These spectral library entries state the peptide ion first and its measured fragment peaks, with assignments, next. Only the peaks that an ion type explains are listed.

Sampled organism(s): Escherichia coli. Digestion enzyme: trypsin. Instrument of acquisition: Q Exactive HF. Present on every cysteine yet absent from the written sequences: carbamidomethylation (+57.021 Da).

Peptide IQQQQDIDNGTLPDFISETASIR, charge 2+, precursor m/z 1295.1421
242.149;9 = b2 | 257.123;11 = int. QQ | 288.203;4 = y2 | 370.207;8 = b3 | 375.234;14 = y3
385.183;5 = int. QQQ | 446.273;7 = y4 | 498.268;5 = b4 | 500.213;5 = int. QQQD | 547.318;13 = y5
626.324;6 = b5 | 676.362;6 = y6 | 723.348;3 = b6-H2O | 724.331;4 = b6-NH3 | 741.345;9 = b6
763.393;37 = y7 | 826.442;2 = a7 | 836.419;2 = b7-H2O | 837.416;4 = b7-NH3 | 854.429;11 = b7
876.477;11 = y8 | 969.455;5 = b8 | 1023.550;12 = y9 | 1083.526;5 = b9 | 1140.524;2 = b10
1217.611;4 = y11-H2O | 1223.563;5 = b11-H2O | 1224.549;6 = b11-NH3 | 1235.625;100 = y11 | 1241.585;4 = b11
1286.649;6 = precursor-NH3^2 | 1336.657;8 = b12-H2O | 1348.709;20 = y12 | 1354.652;6 = b12 | 1449.751;8 = y13
1506.771;18 = y14 | 1620.827;11 = y15 | 1718.825;4 = y16-NH3 | 1735.853;22 = y16 | 1848.911;8 = y17
1946.928;2 = y18-NH3 | 1963.964;11 = y18 | 2074.965;4 = y19-NH3
ID confidence: 99%

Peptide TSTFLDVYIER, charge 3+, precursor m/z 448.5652
120.082;25 = immonium F | 136.078;100 = immonium Y | 161.094;8 = a2 | 171.079;4 = b2-H2O | 175.120;35 = y1
189.087;6 = b2 | 272.129;17 = b3-H2O | 287.140;5 = y2-NH3 | 290.663;13 = y4^2 | 304.159;37 = y2
376.186;6 = int. FLD | 417.242;69 = y3 | 477.234;8 = int. TFLD | 532.282;3 = b5-H2O | 550.297;4 = b5
580.308;72 = y4 | 647.313;4 = b6-H2O | 665.309;8 = b6 | 679.378;11 = y5 | 794.407;7 = y6
907.499;3 = y7
ID confidence: 99%